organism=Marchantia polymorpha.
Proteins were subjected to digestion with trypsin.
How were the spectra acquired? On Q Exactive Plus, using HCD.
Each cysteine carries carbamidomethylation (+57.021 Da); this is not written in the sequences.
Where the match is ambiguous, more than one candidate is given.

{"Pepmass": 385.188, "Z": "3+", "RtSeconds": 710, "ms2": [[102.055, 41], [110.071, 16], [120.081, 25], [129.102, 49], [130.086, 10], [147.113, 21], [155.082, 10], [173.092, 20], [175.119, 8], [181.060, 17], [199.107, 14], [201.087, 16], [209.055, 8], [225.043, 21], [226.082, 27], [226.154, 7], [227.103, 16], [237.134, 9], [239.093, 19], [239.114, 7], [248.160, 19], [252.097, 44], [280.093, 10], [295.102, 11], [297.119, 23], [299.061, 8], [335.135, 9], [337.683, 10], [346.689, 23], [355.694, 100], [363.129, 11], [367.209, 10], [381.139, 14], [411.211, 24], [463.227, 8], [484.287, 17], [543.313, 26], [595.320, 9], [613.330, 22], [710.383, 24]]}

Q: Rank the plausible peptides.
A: {"ENAEPEVHTK": 0.99}

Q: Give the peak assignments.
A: 147.113 is y1 | 248.160 is y2 | 484.287 is y4 | 613.330 is y5 | 710.383 is y6 | 355.694 is y6++ | 129.102 is y1-H2O | 130.086 is y1-NH3 | 367.209 is y3-H2O | 595.320 is y5-H2O | 346.689 is y6-H2O++ | 411.211 is y7-H2O++ | 226.082 is b2-H2O | 297.119 is b3-H2O | 102.055 is a1 | 173.092 is internal AE-CO | 199.107 is internal EP-CO | 201.087 is internal AE | 227.103 is internal EP | 237.134 is internal VH | 239.114 is internal HT | 463.227 is internal PEVH | 110.071 is immonium H

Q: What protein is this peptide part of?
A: Uncharacterized protein (AXG93_2381s1380, A0A176VQ56), residues 4058 to 4067.